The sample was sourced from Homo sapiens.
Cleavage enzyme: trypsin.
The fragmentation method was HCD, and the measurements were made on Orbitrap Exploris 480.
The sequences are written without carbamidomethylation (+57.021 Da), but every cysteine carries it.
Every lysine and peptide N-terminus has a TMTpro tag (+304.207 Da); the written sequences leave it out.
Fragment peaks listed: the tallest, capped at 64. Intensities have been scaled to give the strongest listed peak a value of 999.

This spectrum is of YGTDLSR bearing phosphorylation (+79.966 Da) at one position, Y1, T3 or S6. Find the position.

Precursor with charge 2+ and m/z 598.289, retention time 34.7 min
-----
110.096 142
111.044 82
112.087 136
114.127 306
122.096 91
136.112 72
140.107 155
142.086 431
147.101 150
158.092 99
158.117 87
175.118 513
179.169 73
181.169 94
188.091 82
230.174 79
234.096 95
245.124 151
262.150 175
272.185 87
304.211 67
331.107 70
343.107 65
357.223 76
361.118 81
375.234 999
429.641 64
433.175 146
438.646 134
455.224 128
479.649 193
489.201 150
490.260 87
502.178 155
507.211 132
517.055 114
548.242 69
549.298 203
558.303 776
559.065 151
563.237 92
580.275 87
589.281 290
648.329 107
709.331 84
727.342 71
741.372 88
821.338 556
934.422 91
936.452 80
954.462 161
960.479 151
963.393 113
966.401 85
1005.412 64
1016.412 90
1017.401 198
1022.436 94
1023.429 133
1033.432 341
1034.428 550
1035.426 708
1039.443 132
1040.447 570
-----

Compatible with b1 at 548.242 and y6 at 648.329: Y1. Not compatible: T3. Looking at y2 at 262.150, y3 at 375.234 and b4 at 821.338, the match is with Y1, not with S6. The modification sits at Y1, so the peptide is Y(ph)GTDLSR.

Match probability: 99%
What each peak is:
175.118 → y1
262.150 → y2
375.234 → y3
490.260 → y4
648.329 → y6
548.242 → b1
821.338 → b4
934.422 → b5
158.092 → y1-17
245.124 → y2-17
357.223 → y3-18
549.298 → p-98^2
589.281 → p-18^2
112.087 → Imm-R-17